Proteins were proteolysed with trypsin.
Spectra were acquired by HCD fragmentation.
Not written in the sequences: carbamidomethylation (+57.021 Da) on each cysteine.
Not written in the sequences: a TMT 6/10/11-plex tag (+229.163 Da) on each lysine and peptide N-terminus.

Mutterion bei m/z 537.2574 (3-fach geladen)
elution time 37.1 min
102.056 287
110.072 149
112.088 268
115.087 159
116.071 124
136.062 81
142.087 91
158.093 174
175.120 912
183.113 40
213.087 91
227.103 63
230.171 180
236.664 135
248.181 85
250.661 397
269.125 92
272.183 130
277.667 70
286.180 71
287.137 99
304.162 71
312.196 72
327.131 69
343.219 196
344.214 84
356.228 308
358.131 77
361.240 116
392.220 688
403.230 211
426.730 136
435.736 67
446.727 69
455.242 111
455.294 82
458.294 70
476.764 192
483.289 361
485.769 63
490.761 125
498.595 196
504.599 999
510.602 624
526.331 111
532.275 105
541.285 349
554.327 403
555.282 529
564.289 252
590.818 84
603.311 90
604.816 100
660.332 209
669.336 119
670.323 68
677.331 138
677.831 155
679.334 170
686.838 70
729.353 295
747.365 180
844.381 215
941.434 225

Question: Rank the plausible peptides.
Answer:
* NRAPDS(+79.97)GAEVER, 99%

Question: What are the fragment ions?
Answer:
m/z 504.599: prec-H3PO4(3+)
m/z 175.120: y1
m/z 392.220: b5(2+)
m/z 555.282: b9-H3PO4(2+)
m/z 554.327: b3-NH3
m/z 250.661: b2(2+)
m/z 483.289: b2-NH3
m/z 729.353: y7-H3PO4
m/z 102.056: imm E
m/z 112.088: imm R-NH3
m/z 941.434: y9-H3PO4
m/z 844.381: y8-H3PO4
m/z 403.230: y3
m/z 660.332: y6
m/z 230.171: intact tag
m/z 158.093: y1-NH3
m/z 426.730: b6-H3PO4(2+)
m/z 490.761: b8-H3PO4(2+)
m/z 669.336: b11-H3PO4(2+)
m/z 455.242: b7-H3PO4(2+)
m/z 532.275: y4
m/z 604.816: b10-H3PO4(2+)
m/z 287.137: y2-NH3
m/z 213.087: int PD
m/z 603.311: y5
m/z 344.214: b1
m/z 304.162: y2
m/z 286.180: b3(2+)
m/z 277.667: b3-NH3(2+)

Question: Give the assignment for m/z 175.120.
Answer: The peak at m/z 175.120 is y1: the last residue (R), charge 1+.

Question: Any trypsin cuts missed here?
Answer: The missed-cleavage count is 1, with no cut after R2.

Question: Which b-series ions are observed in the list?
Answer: b1, b2, b3 and b5.